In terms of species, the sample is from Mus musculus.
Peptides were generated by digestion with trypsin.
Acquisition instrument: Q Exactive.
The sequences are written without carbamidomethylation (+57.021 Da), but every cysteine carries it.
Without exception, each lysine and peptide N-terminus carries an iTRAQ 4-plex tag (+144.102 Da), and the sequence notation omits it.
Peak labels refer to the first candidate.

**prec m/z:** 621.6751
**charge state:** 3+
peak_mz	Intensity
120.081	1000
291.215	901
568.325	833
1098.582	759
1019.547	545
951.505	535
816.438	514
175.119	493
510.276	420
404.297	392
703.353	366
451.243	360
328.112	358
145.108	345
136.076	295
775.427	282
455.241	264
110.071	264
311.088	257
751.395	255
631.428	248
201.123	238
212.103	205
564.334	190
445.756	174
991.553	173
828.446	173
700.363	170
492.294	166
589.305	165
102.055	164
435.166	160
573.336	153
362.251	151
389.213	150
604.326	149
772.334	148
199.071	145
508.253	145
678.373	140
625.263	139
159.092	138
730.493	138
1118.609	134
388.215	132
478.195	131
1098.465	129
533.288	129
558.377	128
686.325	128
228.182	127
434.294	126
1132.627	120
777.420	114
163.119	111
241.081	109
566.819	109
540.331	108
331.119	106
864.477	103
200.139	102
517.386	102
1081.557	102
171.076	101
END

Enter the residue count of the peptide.
12 residues long.

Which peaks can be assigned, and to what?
{"y1 +K": 291.22, "y2 +C": 451.24, "y3 +I": 564.33, "y4 +N": 678.37, "y5 +P": 775.43, "y5^2": 388.22, "b2 +FY": 455.24, "b3 +L": 568.33, "b5 +PY": 828.45, "a3": 540.33, "immonium F": 120.08, "immonium Y": 136.08, "cleaved tag": 145.11}

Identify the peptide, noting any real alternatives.
FYLPYIFPNICK, probability 99%